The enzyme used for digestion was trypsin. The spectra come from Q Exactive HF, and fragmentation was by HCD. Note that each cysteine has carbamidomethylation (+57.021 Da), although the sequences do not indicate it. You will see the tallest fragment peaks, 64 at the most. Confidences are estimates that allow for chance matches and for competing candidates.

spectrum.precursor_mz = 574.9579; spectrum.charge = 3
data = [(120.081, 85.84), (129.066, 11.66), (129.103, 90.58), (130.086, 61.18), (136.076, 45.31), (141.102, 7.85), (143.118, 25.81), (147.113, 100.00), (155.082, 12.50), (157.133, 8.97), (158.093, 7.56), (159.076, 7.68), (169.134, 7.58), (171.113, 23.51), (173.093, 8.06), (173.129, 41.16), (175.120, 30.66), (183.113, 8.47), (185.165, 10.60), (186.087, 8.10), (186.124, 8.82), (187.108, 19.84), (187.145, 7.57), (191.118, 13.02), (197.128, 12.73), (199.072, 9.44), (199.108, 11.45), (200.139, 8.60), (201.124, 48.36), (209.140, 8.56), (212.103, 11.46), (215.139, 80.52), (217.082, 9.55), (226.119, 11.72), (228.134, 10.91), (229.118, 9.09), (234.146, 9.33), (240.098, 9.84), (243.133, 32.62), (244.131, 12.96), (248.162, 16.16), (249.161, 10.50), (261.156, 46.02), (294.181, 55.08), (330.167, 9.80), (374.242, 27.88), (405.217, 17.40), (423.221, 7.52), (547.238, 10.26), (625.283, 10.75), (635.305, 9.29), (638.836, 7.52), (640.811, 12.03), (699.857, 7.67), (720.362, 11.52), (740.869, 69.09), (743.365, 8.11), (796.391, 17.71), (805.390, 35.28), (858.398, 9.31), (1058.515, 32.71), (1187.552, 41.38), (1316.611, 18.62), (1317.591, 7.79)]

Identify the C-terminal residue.
It is lysine (K).

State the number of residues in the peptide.
The peptide is 14 residues long.

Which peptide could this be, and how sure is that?
IESLEQRELSDEFK - near certain

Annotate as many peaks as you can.
120.081: F immonium, 129.103: y1-H2O, 130.086: y1-NH3, 147.113: y1, 173.129: int. SL-CO, 183.113: int. SL-H2O, 199.072: int. ES-H2O, 201.124: int. SL, 215.139: a2, 217.082: int. ES, 243.133: b2, 294.181: y2, 330.167: b3, 405.217: y3-H2O, 423.221: y3, 625.283: y5, 640.811: y10^2+, 720.362: y6-H2O, 740.869: y12^2+, 796.391: y13-H2O^2+, 805.390: y13^2+

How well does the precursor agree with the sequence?
The calculated m/z comes out at 574.9563, for an error of +2.7 ppm.

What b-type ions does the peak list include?
b2 and b3.

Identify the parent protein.
Vitellogenin-5 (vit-5, P06125, Caenorhabditis elegans), residues 91 to 104.

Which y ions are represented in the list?
y1, y2, y3, y5, y10, y12 and y13.